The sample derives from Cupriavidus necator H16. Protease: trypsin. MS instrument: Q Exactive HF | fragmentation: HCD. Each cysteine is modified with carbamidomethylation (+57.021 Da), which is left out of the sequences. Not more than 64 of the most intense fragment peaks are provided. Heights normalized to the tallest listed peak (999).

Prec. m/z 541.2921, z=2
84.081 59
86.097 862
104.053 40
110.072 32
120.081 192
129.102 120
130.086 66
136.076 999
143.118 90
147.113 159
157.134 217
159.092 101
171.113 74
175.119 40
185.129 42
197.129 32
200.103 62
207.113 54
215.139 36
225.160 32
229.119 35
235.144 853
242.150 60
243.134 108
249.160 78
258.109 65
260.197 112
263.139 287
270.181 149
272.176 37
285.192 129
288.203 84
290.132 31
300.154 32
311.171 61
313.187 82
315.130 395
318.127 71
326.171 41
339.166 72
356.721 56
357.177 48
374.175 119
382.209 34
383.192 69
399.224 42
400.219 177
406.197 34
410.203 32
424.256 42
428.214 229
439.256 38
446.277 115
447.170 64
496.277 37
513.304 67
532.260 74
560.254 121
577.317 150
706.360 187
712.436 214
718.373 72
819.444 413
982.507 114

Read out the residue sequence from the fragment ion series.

The precursor appears at m/z 541.2921 with charge 2+; its neutral mass is 1080.570 Da.

y ladder (C-terminus first), start = water + proton (19.018):
y1 147.113: +128.095 = K
y2 260.197: +113.084 = L/I
y3 446.277: +186.080 = W
y4 577.317: +131.040 = M
y5 706.360: +129.043 = E
y6 819.444: +113.084 = L/I
y7 982.507: +163.063 = Y
Taking the last y ion from MH+ leaves 99.07 = V

The spectrum is assigned to VYLEMWIK, calculated mass 1080.568 Da. The steps do not tell L from I, so the letters chosen there are not shown by the ladders.

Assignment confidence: 0.99
Peak labels: 147.11 (y1) | 260.20 (y2) | 446.28 (y3) | 577.32 (y4) | 706.36 (y5) | 819.44 (y6) | 982.51 (y7) | 263.14 (b2) | 129.10 (y1-H2O) | 130.09 (y1-NH3) | 235.14 (a2) | 215.14 (internal LE-CO) | 243.13 (internal LE) | 290.13 (internal MW-CO) | 318.13 (internal MW) | 374.18 (internal LEM) | 406.20 (internal YLE) | 447.17 (internal EMW) | 560.25 (internal LEMW) | 84.08 (immonium K-NH3) | 86.10 (immonium L/I) | 104.05 (immonium M) | 136.08 (immonium Y) | 159.09 (immonium W)